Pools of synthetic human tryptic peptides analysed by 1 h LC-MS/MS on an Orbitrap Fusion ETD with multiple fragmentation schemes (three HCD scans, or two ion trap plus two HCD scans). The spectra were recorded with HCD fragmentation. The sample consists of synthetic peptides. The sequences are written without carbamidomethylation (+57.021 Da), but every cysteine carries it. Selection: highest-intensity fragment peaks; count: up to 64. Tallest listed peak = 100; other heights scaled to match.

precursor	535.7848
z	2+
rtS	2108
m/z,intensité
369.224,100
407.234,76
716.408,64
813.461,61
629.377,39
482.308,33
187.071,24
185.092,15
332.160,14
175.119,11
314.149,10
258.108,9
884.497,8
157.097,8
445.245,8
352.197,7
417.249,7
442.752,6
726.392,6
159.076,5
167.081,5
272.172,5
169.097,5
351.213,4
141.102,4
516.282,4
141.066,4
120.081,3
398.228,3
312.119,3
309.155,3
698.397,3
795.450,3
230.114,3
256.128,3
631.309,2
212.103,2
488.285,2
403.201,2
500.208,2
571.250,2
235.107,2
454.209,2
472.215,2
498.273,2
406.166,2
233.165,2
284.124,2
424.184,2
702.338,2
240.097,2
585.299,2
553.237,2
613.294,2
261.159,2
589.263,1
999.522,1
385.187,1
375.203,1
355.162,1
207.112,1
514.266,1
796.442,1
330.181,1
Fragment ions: y1 +R at 175.119 | y2 +P at 272.172 | y3 +P at 369.224 | y4 +L at 482.308 | y5 +F at 629.377 | y6 +S at 716.408 | y7 +P at 813.461 | y7++ at 407.234 | y8 +A at 884.497 | y8++ at 442.752 | y9 +D at 999.522 | b2 +AD at 187.071 | b3 +A at 258.108 | b4 +P at 355.162 | b6 +SF at 589.263 | b7 +L at 702.338 | y3-H2O at 351.213 | y3-NH3 at 352.197 | y6-H2O at 698.397 | y7-H2O at 795.450 | y7-NH3 at 796.442 | y7-H2O++ at 398.228 | b3-H2O at 240.097 | b5-H2O at 424.184 | b6-H2O at 571.250 | a2 at 159.076 | a3 at 230.114 | int. AP-CO at 141.102 | int. PS-CO at 157.097 | int. PS-H2O at 167.081 | int. AP at 169.097 | int. PS at 185.092 | int. SF-CO at 207.112 | int. FL-CO at 233.165 | int. SF at 235.107 | int. APS at 256.128 | int. FL at 261.159 | int. DAP at 284.124 | int. PSF-H2O at 314.149 | int. PSF at 332.160 | int. APSF at 403.201 | int. PSFL at 445.245 | imm. F at 120.081
Match: ADAPSFLPPR, probability 99%
Modified residues: none
Precursor mass error: -0.6 ppm
Matched intensity: 91%
Bonds covered: 9 of 9
Measured neutral mass: 1069.555 Da
Stretches of unproven order: none